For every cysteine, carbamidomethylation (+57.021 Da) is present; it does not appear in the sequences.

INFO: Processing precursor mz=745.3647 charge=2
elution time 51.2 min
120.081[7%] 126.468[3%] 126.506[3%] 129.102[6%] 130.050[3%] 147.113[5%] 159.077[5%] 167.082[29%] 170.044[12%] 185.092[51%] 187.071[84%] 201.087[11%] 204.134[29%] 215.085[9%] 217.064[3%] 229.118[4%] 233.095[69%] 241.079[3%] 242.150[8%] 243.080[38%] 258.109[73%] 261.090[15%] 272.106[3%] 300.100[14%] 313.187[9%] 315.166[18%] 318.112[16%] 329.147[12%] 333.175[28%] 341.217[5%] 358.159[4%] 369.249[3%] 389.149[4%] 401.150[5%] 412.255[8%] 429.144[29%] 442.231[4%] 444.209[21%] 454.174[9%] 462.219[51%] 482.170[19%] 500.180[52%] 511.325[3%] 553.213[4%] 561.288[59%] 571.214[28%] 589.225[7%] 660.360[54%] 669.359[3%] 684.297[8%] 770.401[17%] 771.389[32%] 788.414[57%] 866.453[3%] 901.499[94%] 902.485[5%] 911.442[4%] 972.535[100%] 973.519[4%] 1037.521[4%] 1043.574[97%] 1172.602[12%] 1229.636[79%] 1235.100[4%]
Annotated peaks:
- 147.11: y1+ +K
- 204.13: y2+ +G
- 333.18: y3+ +E
- 462.22: y4+ +E
- 561.29: y5+ +V
- 660.36: y6+ +V
- 788.41: y7+ +Q
- 901.50: y8+ +L
- 972.54: y9+ +A
- 1043.57: y10+ +A
- 1229.64: y12+ +GE
- 261.09: b2+ +EM
- 318.11: b3+ +G
- 589.23: b6+ +EAA
- 129.10: y1-H2O+
- 315.17: y3-H2O+
- 444.21: y4-H2O+
- 770.40: y7-H2O+
- 771.39: y7-NH3+
- 243.08: b2-H2O+
- 300.10: b3-H2O+
- 429.14: b4-H2O+
- 500.18: b5-H2O+
- 571.21: b6-H2O+
- 684.30: b7-H2O+
- 233.10: a2+
- 159.08: int(GE-CO)
- 187.07: int(GE)
- 201.09: int(EA)
- 229.12: int(VE)
- 242.15: int(LQ)
- 258.11: int(GEA)
- 313.19: int(ALQ)
- 329.15: int(GEAA)
- 341.22: int(LQV)
- 358.16: int(VEE)
- 389.15: int(MGEA)
- 412.26: int(ALQV)
Best hit: EMGEAALQVVEEGK (confidence 99%)
Mods: none
Elemental formula: C62H104N16O24S
Theoretical neutral mass: 1488.7130 Da
Intensity explained: 85%
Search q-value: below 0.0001
Protein match: Valine--tRNA ligase, mitochondrial (SMACR_05409, A0A8S8ZMW2)
Location: 510-523
Residues whose order the peaks leave open: E1-M2

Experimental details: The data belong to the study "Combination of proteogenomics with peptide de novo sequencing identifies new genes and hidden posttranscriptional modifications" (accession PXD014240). organism=Sordaria macrospora. Recorded for this sample: strain: R19027 (wild type); genotype: wild type; genome: PRJNA391581; material: mycelium; time: 7 days; medium: BMM liquid medium; method: trypsin digestion, pH 8. Proteolysis: trypsin.